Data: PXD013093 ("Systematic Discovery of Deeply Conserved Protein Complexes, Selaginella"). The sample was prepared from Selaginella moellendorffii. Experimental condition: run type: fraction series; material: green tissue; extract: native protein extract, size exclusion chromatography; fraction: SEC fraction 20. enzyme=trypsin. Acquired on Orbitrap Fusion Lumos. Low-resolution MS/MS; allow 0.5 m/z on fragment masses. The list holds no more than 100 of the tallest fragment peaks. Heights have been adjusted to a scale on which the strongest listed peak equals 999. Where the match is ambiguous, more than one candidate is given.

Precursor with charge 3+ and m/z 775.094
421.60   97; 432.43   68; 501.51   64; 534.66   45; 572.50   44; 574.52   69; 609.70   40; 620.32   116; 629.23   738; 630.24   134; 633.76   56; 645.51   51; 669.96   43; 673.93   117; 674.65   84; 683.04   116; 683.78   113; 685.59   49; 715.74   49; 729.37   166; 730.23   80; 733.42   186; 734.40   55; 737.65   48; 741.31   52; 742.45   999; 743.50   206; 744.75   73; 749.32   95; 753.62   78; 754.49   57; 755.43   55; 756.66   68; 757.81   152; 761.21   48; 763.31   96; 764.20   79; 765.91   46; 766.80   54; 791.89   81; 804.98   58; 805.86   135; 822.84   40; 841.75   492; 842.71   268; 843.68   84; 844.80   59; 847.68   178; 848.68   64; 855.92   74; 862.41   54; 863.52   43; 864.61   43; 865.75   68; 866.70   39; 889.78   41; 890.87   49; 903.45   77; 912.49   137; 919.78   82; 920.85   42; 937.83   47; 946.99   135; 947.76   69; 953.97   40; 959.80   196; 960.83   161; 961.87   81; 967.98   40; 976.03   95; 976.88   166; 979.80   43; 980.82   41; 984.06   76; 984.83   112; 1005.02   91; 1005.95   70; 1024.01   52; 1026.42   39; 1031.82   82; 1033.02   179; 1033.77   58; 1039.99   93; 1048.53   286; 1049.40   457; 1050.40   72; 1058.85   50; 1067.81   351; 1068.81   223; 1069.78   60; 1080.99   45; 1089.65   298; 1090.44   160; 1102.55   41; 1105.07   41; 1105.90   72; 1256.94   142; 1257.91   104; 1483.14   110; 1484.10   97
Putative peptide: RFQPVNVPEPTVDETIQILK
ID confidence: near certain, 99%
Modified residues: none
Matched intensity: 31%
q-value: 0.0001
Residues the ladder does not order: R1-Q3, P4-N6, P8-E9, P10-T11, D13-E14, T15-I16, Q17-I18, L19-K20
Identified fragments:
- y11^2, 629.23
- b7, 841.75
- b9, 1067.81
- b7 13C, 842.71
- b9 13C, 1068.81
- y8, 959.80
- b18^2, 1033.02
- y11, 1256.94
- y17^2, 946.99
- b12^2, 683.04
- y13, 1483.14
- y11 13C, 1257.91
- y13 13C, 1484.10
- b7^2, 421.60
- y14^2, 791.89
- b3, 432.43
- y4, 501.51
- y9, 1058.85
- y6, 715.74